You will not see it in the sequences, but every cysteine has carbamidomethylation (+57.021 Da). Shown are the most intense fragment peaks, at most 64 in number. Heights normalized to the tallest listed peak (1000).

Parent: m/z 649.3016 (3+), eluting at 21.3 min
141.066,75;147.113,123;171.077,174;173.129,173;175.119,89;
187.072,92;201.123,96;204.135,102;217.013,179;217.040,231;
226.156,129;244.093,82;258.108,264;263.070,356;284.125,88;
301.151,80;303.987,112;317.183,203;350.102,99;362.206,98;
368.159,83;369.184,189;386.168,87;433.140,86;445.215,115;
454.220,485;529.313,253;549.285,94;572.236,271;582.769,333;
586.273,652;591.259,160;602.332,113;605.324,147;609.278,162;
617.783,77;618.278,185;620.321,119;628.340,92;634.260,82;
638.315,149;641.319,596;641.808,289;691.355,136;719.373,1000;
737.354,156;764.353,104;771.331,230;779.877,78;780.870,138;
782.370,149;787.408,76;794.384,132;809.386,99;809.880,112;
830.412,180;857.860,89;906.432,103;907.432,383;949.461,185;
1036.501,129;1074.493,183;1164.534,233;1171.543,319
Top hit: SGP[Oxidation]AGPEGLP[Oxidation]GSP[Oxidation]GP[Oxidation]P[Oxidation]GHP[Oxidation]GK (confidence 70%); else something unlisted (confidence 30%)
Peaks accounted for:
y1+: 147.113
y2+: 204.135
b3+: 258.108
GPE internal: 284.125
y3+: 317.183
b5-H2O+: 368.159
y7++: 369.184
b5+: 386.168
y9++: 454.220
y12++: 582.769
y7+: 737.354
b9-H2O+: 764.353
y16++: 780.870
b9+: 782.370
y8+: 794.384
y17++: 809.386
y17++ iso1: 809.880
y9+: 907.432
y12+: 1164.534

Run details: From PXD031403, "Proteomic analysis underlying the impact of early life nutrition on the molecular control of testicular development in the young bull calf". Origin (species): Bos taurus. Proteins were digested with trypsin. Mass spectrometer Q Exactive, fragmentation HCD.